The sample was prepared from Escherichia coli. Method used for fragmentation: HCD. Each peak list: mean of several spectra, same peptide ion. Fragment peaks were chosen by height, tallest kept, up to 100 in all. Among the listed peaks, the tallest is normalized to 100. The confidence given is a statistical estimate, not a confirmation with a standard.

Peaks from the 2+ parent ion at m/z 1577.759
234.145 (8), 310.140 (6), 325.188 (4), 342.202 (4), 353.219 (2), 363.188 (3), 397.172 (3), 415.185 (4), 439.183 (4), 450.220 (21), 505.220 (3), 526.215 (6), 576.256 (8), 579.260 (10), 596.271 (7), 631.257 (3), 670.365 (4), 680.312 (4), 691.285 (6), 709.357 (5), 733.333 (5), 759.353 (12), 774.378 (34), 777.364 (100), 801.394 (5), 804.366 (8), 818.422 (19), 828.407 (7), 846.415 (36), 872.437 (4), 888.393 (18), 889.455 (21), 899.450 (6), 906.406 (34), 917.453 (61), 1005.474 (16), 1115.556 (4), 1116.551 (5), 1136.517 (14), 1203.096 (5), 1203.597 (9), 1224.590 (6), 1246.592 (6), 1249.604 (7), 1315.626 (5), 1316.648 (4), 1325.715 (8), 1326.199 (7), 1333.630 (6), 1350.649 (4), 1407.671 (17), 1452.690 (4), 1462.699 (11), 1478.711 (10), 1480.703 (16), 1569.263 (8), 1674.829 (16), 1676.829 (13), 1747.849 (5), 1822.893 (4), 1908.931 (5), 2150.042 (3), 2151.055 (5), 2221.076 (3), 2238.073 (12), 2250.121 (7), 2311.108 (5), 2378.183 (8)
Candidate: LIDYGFHAPTMSFPVAGTLMVEPTESESK
Match confidence: 99%
Mods: none | Elemental formula: C142H216N32O45S2 | Species: Escherichia coli | Residues whose order the peaks leave open: L1-D3, Y4-F6, P9-T10, P14-V15, S28-K29
Annotation: 234.145: y2 | 325.188: internal-PVAG | 342.202: b3 | 363.188: y3 | 415.185: internal-PTES | 450.220: y4 | 505.220: internal-YGFH | 579.260: y5 | 631.257: internal-PTESES | 680.312: y6 | 709.357: b6 | 759.353: y7-H2O | 777.364: y7 | 818.422: a7 | 828.407: b7-H2O | 846.415: b7 | 888.393: y8-H2O | 889.455: a8 | 899.450: b8-H2O | 906.406: y8 | 917.453: b8 | 1005.474: y9 | 1115.556: b10 | 1116.551: b10 M+1 | 1136.517: y10 | 1246.592: b11 | 1249.604: y11 | 1315.626: b12-H2O | 1316.648: b12-H2O M+1 | 1333.630: b12 | 1350.649: y12 | 1407.671: y13 | 1452.690: a13 | 1462.699: b13-H2O | 1478.711: y14 | 1480.703: b13 | 1569.263: parent-NH3++ | 1674.829: y16 | 1676.829: b15 | 1747.849: b16 | 1908.931: y18 | 2150.042: b20 | 2151.055: b20 M+1 | 2238.073: y21 | 2378.183: b22